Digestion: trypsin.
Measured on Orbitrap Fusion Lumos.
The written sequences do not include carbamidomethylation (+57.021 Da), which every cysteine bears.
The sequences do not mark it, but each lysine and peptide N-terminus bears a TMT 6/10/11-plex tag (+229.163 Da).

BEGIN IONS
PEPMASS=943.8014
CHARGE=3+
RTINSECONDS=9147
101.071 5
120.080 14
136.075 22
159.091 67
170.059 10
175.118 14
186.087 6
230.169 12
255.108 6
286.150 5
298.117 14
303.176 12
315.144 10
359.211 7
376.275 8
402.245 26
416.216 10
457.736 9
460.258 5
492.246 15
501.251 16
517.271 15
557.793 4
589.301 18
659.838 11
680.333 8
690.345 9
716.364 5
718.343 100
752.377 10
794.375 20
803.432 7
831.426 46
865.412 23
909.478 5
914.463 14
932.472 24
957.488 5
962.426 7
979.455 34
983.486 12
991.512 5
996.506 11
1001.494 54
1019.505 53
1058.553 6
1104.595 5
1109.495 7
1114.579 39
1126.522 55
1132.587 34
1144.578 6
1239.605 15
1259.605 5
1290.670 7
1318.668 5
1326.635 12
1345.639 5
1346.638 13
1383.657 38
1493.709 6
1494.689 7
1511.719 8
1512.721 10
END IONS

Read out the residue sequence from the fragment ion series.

For precursor m/z 943.8014 and charge 3+: neutral mass 2828.382 Da.

From the C-terminus, the y series, with water plus one proton (19.018) as its origin:
y1 175.118: +156.100 = R
y2 303.176: +128.058 = Q
y3 402.245: +99.069 = V
y4 517.271: +115.026 = D
y5 680.333: +163.062 = Y
y6 794.375: +114.042 = N
y7 865.412: +71.037 = A
y8 979.455: +114.043 = N
y9 1126.522: +147.067 = F
y10 1239.605: +113.083 = L/I
y11 1326.635: +87.030 = S
y12 1383.657: +57.022 = G
y13 1511.719: +128.062 = Q
Gap between the last y ion and the whole peptide (MH+): 1317.67 = an unresolved gap

From the N-terminus, the b series, with one proton (1.007) as its origin:
b1 359.211: +358.204 = E with the terminal +229.16
b2 460.258: +101.047 = T
b3 589.301: +129.043 = E
b4 718.343: +129.042 = E
b5 831.426: +113.083 = L/I
b6 932.472: +101.046 = T
b7 1019.505: +87.033 = S
b8 1132.587: +113.082 = L/I
b9 1318.668: +186.081 = W

The matched sequence, ETEEITSLWQGSLFNANYDVQR, has a theoretical mass of 2828.382 Da. The steps do not tell L from I, so the letters chosen there are not shown by the ladders.

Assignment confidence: 0.99
Ion assignments: y1 = 175.12 | y2 = 303.18 | y3 = 402.25 | y4 = 517.27 | y5 = 680.33 | y6 = 794.38 | y7 = 865.41 | y8 = 979.46 | y9 = 1126.52 | y10 = 1239.61 | y11 = 1326.64 | y12 = 1383.66 | y13 = 1511.72 | b1 = 359.21 | b2 = 460.26 | b3 = 589.30 | b4 = 718.34 | b5 = 831.43 | b6 = 932.47 | b7 = 1019.51 | b8 = 1132.59 | b9 = 1318.67 | y2-NH3 = 286.15 | y8-NH3 = 962.43 | y9-NH3 = 1109.50 | y13-H2O = 1493.71 | y13-NH3 = 1494.69 | b6-H2O = 914.46 | b7-H2O = 1001.49 | b8-H2O = 1114.58 | a4 = 690.35 | a5 = 803.43 | a7 = 991.51 | a8 = 1104.60 | a9 = 1290.67 | internal-QG = 186.09 | internal-WQ = 315.14 | Q immonium = 101.07 | F immonium = 120.08 | Y immonium = 136.08 | W immonium = 159.09 | intact tag = 230.17 | y13 iso1 = 1512.72